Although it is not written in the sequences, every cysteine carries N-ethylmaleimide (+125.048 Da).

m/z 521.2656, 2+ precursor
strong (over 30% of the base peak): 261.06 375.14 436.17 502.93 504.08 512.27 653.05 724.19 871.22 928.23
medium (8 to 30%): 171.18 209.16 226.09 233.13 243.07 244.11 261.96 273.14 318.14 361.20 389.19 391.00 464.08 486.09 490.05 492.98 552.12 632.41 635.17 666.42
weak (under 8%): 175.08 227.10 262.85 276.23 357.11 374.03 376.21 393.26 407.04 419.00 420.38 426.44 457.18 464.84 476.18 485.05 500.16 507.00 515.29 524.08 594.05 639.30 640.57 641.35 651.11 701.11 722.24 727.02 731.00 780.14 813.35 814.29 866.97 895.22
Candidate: LGFAYVEDK
Conf.: 99%
Chemical formula: C49H72N10O15 | Mass error: -1.2 ppm
What each peak is: 261.96 is y2, 391.00 is y3, 490.05 is y4, 653.05 is y5, 724.19 is y6, 871.22 is y7, 436.17 is y7++, 928.23 is y8, 389.19 is b4, 552.12 is b5, 651.11 is b6, 780.14 is b7, 895.22 is b8, 374.03 is y3-NH3, 635.17 is y5-H2O, 524.08 is a5, 318.14 is b3 or y5-H2O++, 512.27 is parent-H2O++

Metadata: Protein digestion was performed with trypsin. Instrument: Orbitrap Fusion Lumos; fragmentation: CID. Fragment tolerance: 0.5 m/z.